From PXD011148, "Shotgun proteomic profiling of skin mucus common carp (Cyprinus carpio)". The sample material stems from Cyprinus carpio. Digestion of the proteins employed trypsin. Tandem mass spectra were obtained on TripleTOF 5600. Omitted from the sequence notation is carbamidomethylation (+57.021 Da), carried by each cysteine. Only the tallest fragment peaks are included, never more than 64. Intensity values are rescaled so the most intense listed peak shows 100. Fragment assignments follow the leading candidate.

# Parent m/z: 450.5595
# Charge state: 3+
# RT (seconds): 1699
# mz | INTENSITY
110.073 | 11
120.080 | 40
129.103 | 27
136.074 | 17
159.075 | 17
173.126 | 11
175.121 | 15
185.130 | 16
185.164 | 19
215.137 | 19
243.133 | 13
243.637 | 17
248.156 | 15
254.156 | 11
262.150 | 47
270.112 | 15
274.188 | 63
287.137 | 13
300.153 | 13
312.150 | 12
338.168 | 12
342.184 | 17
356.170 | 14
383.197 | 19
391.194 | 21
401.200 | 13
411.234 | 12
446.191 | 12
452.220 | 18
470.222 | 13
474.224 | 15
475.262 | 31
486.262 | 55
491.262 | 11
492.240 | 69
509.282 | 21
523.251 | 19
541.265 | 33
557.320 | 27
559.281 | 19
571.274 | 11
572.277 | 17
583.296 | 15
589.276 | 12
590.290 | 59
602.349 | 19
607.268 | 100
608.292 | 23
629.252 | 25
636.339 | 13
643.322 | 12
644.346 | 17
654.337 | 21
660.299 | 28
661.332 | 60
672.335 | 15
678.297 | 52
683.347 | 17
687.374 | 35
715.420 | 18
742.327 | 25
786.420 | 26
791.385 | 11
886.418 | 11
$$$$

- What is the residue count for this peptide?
  13 residues long.

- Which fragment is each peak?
  175.121: y1 +R, 262.150: y2 +S, 391.194: y3 +E, 492.240: y4 +T, 678.297: y6 +GE, 791.385: y7 +L, 159.075: b2 +SA, 401.200: b4 +LE, 559.281: b6 +GT, 474.224: y4-H2O, 660.299: y6-H2O, 383.197: b4-H2O, 541.265: b6-H2O, 654.337: b7-H2O, 300.153: internal-LEG

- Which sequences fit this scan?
  SALEGTLGETESR
Certainty: highly likely, 90%
Runners-up: -

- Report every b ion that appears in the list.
  b2, b4 and b6.

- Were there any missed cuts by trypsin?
  No.

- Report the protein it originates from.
  IF rod domain-containing protein (LOC109047310, A0A8C2BDE3), residues 318 to 330.

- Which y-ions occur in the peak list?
  y1, y2, y3, y4, y6 and y7.